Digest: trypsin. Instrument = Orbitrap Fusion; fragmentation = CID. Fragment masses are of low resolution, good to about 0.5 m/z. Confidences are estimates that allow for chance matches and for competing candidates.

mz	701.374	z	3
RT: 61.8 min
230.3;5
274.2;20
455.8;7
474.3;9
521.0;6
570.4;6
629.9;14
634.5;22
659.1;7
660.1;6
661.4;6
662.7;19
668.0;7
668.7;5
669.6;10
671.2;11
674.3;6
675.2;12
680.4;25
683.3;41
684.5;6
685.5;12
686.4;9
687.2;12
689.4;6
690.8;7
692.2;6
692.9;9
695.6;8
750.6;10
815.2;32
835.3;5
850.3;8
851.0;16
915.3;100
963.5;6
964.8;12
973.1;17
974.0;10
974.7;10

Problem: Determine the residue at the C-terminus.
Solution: R, arginine.

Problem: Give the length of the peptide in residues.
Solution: 16 residues.

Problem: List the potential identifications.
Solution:
- [+229.1629]-GC[+57.0215]RPGK[+42.0106]IVQMTEAEVR - 0.99

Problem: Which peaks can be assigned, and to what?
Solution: 915.3 b14++ | 683.3 b4-NH3 | 815.2 b12++ | 634.5 b9++ | 274.2 y2 | 964.8 b15++ | 750.6 y13++ or b11++ | 692.9 y12-H2O++ | 474.3 y4 | 695.6 precursor-H2O+++ | 850.3 b13++ | 690.8 b10-H2O++ | 521.0 b7++ | 963.5 y8 | 570.4 b8++ | 835.3 y7

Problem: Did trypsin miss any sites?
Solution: No missed cleavages.

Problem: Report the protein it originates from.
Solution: Serine/threonine-protein phosphatase PP1-beta catalytic subunit (PPP1CB, P62140), residues 20 to 35.

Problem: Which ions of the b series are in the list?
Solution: b7, b8, b9, b12, b13, b14 and b15.

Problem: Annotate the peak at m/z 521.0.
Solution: The ion b7++ gives the peak at m/z 521.0; it corresponds to the first 7 residues (GCRPGKI), charge 2+.